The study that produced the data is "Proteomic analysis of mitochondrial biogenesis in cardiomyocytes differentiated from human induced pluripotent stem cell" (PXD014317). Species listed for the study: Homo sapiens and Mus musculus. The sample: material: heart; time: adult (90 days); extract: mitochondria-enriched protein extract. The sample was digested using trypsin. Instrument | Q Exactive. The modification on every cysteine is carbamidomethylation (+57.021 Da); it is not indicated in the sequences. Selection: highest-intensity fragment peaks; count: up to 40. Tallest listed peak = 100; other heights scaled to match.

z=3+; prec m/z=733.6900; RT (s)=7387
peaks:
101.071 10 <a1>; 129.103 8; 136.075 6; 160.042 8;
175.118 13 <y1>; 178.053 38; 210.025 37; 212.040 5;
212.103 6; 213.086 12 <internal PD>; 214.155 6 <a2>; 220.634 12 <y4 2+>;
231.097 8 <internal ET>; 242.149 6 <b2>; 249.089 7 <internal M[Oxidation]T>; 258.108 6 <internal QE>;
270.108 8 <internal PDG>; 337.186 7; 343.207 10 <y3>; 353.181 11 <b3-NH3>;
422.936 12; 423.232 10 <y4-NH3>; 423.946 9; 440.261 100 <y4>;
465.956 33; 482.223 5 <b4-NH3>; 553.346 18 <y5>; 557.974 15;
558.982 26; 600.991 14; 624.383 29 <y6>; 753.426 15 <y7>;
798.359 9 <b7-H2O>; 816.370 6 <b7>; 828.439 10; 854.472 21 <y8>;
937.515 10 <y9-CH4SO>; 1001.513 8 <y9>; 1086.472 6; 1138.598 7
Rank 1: QLQEETSPDGIM[Oxidation]TEALPPAR
Reliability: very high, 99%
Calculated mass: 2198.0525 Da; Mass error: -2.0 ppm; Order not fixed by the main ion series: Q1-L2, Q3-S7, P8-I11, P18-A19